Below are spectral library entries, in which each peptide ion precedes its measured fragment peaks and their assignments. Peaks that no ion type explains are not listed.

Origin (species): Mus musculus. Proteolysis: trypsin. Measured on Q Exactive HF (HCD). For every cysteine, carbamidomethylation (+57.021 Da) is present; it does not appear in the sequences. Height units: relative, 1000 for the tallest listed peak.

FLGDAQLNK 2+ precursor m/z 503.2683
120.080|1000 [immonium F]
129.102|142 [y1-H2O]
130.086|41 [y1-NH3]
147.112|50 [y1]
233.164|459 [a2]
244.092|48 [int. GDA]
244.131|13 [y2-NH3]
261.156|183 [b2]
286.139|14 [int. LGD]
315.129|31 [int. DAQ]
372.148|64 [int. GDAQ]
374.240|80 [y3]
573.331|83 [y5]
670.353|24 [y6-H2O]
688.361|28 [y6]
745.380|300 [b7]
858.462|57 [y8]
P(correct): 0.99

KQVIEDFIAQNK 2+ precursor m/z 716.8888
120.081|131 [immonium F]
129.102|1000 [y1-H2O]
130.086|112 [y1-NH3]
147.112|192 [y1]
239.150|228 [b2-H2O]
240.133|280 [b2-NH3]
244.128|114 [y2-NH3]
257.159|151 [b2]
261.154|398 [y2]
328.233|62 [a3]
338.218|101 [b3-H2O]
339.200|62 [b3-NH3]
356.227|174 [b3]
371.200|60 [y3-H2O]
372.186|122 [y3-NH3]
389.212|155 [y3]
460.250|335 [y4]
469.308|60 [b4]
720.398|125 [y6]
860.443|55 [b7]
964.476|260 [y8]
973.532|47 [b8]
1044.556|120 [b9]
1077.556|248 [y9]
1176.620|329 [y10]
1287.635|56 [y11-NH3]
1304.664|55 [y11]
P(correct): 0.99